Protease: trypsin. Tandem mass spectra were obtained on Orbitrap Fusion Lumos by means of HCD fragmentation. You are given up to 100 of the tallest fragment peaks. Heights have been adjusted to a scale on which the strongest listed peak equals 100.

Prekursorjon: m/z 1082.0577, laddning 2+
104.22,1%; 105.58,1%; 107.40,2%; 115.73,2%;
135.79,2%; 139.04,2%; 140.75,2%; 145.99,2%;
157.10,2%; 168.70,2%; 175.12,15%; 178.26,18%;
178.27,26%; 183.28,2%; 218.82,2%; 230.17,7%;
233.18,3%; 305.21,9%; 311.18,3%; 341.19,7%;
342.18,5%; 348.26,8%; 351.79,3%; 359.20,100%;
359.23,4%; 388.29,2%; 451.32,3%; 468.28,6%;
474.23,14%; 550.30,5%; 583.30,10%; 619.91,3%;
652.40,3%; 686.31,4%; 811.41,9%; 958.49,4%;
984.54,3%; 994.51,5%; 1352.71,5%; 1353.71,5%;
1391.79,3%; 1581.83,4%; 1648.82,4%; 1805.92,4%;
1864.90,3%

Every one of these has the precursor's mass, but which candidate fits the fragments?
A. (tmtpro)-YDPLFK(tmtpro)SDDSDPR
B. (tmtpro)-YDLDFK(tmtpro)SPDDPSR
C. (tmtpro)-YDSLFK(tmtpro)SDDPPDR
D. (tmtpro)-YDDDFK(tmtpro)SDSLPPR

The peptide is (tmtpro)-YDLDFK(tmtpro)SPDDPSR (B).

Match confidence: 0.90
Peak assignments:
175.12,y1
305.21,tag ion
341.19,y3-H2O
342.18,y3-NH3
359.20,y3
468.28,b1
474.23,y4
583.30,b2
686.31,y6
811.41,b4
958.49,b5
1352.71,y9
1353.71,y9 M+1